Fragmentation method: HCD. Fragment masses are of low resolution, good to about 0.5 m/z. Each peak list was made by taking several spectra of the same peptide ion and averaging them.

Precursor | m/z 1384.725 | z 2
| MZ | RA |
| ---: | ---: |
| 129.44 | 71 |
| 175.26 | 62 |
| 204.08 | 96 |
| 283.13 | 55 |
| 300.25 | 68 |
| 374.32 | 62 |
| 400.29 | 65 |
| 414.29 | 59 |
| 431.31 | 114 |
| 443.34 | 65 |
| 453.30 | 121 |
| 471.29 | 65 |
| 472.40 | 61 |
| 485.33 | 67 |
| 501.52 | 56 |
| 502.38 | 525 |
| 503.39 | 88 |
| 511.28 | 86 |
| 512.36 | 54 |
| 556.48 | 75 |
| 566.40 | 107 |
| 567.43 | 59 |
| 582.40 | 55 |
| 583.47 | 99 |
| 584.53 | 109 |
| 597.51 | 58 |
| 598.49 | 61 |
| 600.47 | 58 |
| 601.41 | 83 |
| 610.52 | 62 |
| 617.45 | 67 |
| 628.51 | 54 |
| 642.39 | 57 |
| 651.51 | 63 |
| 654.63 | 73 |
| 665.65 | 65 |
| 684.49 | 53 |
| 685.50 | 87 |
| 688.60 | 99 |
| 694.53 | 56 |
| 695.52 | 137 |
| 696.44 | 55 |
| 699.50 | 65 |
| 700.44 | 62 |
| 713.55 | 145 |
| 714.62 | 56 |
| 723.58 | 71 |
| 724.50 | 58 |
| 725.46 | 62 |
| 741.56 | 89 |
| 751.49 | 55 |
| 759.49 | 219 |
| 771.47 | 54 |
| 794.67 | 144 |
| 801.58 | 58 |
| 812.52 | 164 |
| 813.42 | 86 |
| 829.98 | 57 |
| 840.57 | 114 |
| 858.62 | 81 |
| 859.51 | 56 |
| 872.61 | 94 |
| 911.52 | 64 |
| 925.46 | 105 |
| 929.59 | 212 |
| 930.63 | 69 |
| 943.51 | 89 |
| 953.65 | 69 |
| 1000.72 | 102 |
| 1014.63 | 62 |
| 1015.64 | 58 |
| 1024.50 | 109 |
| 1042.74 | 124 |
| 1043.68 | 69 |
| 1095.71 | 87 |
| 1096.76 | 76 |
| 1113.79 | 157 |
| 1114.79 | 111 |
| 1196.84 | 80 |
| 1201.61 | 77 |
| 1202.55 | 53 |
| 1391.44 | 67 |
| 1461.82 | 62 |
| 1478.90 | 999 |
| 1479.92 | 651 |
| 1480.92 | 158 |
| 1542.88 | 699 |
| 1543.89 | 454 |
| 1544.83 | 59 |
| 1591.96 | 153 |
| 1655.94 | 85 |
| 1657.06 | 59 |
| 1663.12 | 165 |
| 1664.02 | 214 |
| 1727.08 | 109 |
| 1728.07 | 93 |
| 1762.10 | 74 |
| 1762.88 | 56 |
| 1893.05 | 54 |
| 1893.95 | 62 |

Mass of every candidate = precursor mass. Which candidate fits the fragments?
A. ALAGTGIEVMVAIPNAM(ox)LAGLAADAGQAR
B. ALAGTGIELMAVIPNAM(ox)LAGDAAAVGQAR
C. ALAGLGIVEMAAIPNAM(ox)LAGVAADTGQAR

Answer: A (ALAGTGIEVMVAIPNAM(ox)LAGLAADAGQAR).

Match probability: 99%
Assigned peaks: {"y1+": 175.26, "y3+": 374.32, "y4+": 431.31, "a6+": 443.34, "b6-H2O+": 453.30, "b6+": 471.29, "y5-NH3+": 485.33, "y5+": 502.38, "y5+ isotope": 503.39, "a7+": 556.48, "b7-H2O+": 566.40, "b7+": 584.53, "y6-NH3+": 600.47, "y6+": 617.45, "a8+": 685.50, "y7+": 688.60, "b8-H2O+": 695.52, "b8-H2O+ isotope": 696.44, "b8+": 713.55, "b8+ isotope": 714.62, "y15++": 723.58, "y8-H2O+": 741.56, "y8+": 759.49, "b9-H2O+": 794.67, "b9+": 812.52, "b9+ isotope": 813.42, "y9+": 872.61, "y10-H2O+": 911.52, "b10-H2O+": 925.46, "y10+": 929.59, "y10+ isotope": 930.63, "b10+": 943.51, "y11+": 1000.72, "a11+": 1014.63, "b11-H2O+": 1024.50, "b11+": 1042.74, "b11+ isotope": 1043.68, "b12-H2O+ or y12-H2O+": 1095.71, "y12+ or b12+": 1113.79, "y16+": 1542.88, "y16+ isotope": 1543.89, "y17+ or b17+": 1655.94, "y18+": 1727.08, "y18+ isotope": 1728.07}